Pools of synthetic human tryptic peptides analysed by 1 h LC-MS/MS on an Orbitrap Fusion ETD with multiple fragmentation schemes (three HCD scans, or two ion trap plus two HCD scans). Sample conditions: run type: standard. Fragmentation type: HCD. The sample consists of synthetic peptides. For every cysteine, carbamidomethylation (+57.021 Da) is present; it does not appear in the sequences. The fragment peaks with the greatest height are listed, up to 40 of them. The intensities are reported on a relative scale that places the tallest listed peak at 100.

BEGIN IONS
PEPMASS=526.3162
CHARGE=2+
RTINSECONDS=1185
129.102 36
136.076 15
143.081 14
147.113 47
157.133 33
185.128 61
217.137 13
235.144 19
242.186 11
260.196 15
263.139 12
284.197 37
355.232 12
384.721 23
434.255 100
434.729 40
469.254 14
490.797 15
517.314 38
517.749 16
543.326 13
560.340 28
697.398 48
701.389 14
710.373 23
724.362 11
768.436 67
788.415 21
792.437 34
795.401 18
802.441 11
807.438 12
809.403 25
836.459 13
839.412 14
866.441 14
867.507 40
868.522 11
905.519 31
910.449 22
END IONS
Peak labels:
  147.113 y1+ +K
  260.196 y2+ +I
  560.340 y5+ +TQA
  697.398 y6+ +H
  768.436 y7+ +A
  384.721 y7++
  867.507 y8+ +V
  434.255 y8++
  490.797 y9++ +L
  185.128 b2+ +AL
  284.197 b3+ +V
  355.232 b4+ +A
  792.437 b8+
  905.519 b9+ +I
  129.102 y1-H2O+
  242.186 y2-H2O+
  157.133 a2+
  517.314 parent-H2O++
Sequence: ALVAHTQAIK
Certainty: almost certain
Close rivals: n/a
PTMs: none
Mass error: -0.7 ppm
Share of listed intensity explained: 65%
Order taken from the database: T6-A8